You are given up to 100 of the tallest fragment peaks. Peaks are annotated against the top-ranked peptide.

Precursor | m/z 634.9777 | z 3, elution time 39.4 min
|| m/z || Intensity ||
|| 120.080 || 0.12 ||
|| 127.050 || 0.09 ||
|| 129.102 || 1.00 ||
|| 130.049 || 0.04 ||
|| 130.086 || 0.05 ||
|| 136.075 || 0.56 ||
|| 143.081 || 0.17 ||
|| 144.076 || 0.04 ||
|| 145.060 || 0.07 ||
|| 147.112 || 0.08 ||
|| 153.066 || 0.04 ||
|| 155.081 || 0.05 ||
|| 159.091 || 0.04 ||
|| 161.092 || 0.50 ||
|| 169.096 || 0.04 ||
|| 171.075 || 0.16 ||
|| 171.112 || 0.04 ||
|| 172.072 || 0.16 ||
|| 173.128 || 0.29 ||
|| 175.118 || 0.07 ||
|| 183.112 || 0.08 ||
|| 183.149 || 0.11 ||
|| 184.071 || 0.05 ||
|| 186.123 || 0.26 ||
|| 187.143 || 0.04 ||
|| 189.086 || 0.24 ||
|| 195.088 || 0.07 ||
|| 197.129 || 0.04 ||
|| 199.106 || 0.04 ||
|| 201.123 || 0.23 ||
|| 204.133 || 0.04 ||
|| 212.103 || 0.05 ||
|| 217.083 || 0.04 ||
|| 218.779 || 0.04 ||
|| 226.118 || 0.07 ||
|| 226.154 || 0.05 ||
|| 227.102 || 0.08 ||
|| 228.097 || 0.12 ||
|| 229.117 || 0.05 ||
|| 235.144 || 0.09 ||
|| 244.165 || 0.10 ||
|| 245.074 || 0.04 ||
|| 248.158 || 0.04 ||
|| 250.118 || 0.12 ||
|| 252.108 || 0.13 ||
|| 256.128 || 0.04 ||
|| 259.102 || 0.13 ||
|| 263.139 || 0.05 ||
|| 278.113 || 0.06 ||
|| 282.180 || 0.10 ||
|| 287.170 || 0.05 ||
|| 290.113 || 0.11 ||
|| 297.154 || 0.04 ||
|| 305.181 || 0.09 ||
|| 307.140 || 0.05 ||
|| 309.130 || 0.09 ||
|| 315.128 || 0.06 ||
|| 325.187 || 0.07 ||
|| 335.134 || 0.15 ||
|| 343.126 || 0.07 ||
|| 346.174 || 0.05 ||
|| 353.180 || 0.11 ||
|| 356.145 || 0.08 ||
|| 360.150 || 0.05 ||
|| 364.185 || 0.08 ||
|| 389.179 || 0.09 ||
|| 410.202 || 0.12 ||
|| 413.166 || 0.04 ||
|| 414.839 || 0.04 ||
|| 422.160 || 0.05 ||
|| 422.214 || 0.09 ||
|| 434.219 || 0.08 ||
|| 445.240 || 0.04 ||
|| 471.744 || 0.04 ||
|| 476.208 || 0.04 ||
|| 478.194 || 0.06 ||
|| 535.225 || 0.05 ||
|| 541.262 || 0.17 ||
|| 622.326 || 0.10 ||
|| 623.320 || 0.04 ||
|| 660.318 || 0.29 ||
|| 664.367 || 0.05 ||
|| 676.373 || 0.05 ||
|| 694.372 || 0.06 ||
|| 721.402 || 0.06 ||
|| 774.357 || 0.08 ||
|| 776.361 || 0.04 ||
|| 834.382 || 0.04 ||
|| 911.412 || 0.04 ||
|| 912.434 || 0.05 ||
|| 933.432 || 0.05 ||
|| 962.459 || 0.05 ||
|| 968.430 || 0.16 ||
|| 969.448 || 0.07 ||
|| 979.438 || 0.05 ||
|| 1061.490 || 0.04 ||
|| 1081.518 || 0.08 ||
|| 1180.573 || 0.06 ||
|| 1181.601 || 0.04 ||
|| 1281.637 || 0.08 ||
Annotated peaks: 136.075 [immonium Y] | 161.092 [a2] | 171.075 [b2-H2O] | 189.086 [b2] | 228.097 [b3-H2O] | 248.158 [y2] | 259.102 [int(SGN)] | 287.170 [y3-H2O] | 305.181 [y3] | 309.130 [int(GHN)] | 335.134 [int(GNY)] | 343.126 [b4-NH3] | 346.174 [int(YVT-H2O)] | 356.145 [int(PEE)] | 360.150 [b4] | 364.185 [int(YVT)] | 413.166 [int(PEEG)] | 422.214 [int(IGHN)] | 434.219 [y4] | 476.208 [y9-NH3^2] | 541.262 [y10^2] | 660.318 [y6] | 774.357 [y7] | 911.412 [y8] | 968.430 [y9] | 1081.518 [y10] | 1180.573 [y11] | 1281.637 [y12]
Best candidate: TSGNYVTVIGHNPEEGKT - 0.99
PTMs: none; Precursor mass error: -0.3 ppm; Cleavages seen: 12 of 17; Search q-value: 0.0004; Precursor neutral mass: 1901.911 Da; Cleavage: one end was not made by the enzyme; Order not fixed by the main ion series: T1-S2, G3-N4, Y5-V6, P13-E14, K17-T18

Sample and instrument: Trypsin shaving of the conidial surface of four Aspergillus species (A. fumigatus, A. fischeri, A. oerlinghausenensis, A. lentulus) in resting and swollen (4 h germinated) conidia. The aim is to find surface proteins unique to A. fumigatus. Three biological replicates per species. Enzyme used for proteolysis: trypsin. Instrument for these spectra: Q Exactive HF.